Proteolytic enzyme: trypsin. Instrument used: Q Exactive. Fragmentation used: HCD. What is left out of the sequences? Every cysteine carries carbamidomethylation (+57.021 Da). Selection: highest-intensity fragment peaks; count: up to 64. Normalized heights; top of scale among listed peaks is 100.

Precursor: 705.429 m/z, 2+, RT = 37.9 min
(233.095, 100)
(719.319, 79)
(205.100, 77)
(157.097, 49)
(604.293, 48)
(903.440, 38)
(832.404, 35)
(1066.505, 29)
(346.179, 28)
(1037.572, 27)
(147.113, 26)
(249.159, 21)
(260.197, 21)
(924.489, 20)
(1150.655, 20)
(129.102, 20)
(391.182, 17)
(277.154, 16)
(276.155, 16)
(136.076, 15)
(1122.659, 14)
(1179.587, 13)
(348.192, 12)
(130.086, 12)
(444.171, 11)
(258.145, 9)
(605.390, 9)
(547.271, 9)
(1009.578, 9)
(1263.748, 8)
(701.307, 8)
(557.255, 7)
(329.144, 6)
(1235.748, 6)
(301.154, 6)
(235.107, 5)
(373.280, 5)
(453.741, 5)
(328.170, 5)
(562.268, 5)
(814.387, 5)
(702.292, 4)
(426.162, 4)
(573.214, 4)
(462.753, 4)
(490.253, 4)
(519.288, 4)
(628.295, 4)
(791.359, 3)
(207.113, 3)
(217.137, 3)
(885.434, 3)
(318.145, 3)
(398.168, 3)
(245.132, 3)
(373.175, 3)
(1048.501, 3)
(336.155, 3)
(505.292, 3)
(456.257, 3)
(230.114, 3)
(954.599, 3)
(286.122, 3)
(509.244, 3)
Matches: {"AEVRPQVSGIILK": "very high"}
Intensity explained: 23%
Bond coverage: 6 of 12
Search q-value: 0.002
Neutral mass: 1408.843 Da
Peptide ends: one end was not made by the enzyme
Explained peaks: y1-H2O = 129.102, y1-NH3 = 130.086, y1 = 147.113, y2 = 260.197, y3 = 373.280, b9-H2O 2+ = 453.741, b4 = 456.257, b9 2+ = 462.753, b10 2+ = 519.288, y11 2+ = 605.390, b9 = 924.489, y9 = 954.599, a10 = 1009.578, b10 = 1037.572, a11 = 1122.659, b11 = 1150.655, a12 = 1235.748, b12 = 1263.748